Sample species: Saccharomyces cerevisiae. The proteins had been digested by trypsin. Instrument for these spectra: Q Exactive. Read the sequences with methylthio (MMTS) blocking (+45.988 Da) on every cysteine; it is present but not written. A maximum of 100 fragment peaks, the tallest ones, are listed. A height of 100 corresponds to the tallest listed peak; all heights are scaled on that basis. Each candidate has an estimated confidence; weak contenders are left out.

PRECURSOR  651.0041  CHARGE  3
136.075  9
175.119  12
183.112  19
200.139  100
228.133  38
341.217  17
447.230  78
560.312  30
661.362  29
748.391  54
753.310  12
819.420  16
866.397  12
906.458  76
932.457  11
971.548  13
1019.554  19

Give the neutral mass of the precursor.
The m/z less the proton mass (1.00728), all multiplied by 3, is 1949.990 Da.

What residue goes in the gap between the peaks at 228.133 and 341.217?
That is a gap of 113.084, so it matches leucine or isoleucine (L/I) (residue mass 113.084).

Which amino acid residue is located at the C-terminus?
Arginine [R].

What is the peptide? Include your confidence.
1. NILESCLLLSASTLGNTR [0.99]

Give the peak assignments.
y1 175.119
a2 200.139
b2 228.133
b3 341.217
y4 447.230
y5 560.312
y6 661.362
y7 748.391
y8 819.420
y9 906.458
b8 932.457
y10 1019.554